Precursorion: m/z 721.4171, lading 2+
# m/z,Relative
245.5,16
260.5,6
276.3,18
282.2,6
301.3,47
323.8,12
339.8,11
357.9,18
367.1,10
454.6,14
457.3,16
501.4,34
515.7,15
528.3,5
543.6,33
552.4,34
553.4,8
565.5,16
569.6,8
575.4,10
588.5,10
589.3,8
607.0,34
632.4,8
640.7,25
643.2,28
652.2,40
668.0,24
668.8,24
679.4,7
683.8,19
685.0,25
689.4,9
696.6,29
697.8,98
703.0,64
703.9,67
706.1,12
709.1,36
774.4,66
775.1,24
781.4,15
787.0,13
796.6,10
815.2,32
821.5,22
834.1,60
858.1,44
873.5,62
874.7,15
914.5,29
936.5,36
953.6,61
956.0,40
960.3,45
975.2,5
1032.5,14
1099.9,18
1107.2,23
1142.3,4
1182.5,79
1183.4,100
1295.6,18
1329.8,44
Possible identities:
#1 MKPLVVFVLGGPGAG (0.99)
Mods: none; Theoretical neutral mass: 1440.8163 Da; Precursor mass error: +2.3 ppm; Intensity explained: 21%; Species: Homo sapiens; Residues the ladder does not order: M1-K2, P3-V5, F7-V8, L9-G10, P12-G13, A14-G15
Matched peaks: 301.3 (y4), 357.9 (y5), 528.3 (y7), 774.4 (y9), 873.5 (y10), 1182.5 (y13), 569.6 (b5), 914.5 (b8), 1295.6 (b13), 552.4 (b5-17), 553.4 (b5-17 isotope)

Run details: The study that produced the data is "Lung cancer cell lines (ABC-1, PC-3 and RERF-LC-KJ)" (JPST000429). In terms of species, the sample is from Homo sapiens. Conditions of this sample: strain: RERF-LC-KJ; material: cells; health: lung adenocarcinoma. Proteolysis: trypsin. Note that the data were acquired on LTQ Orbitrap with CID fragmentation. Expect fragment mass errors of up to 0.5 m/z.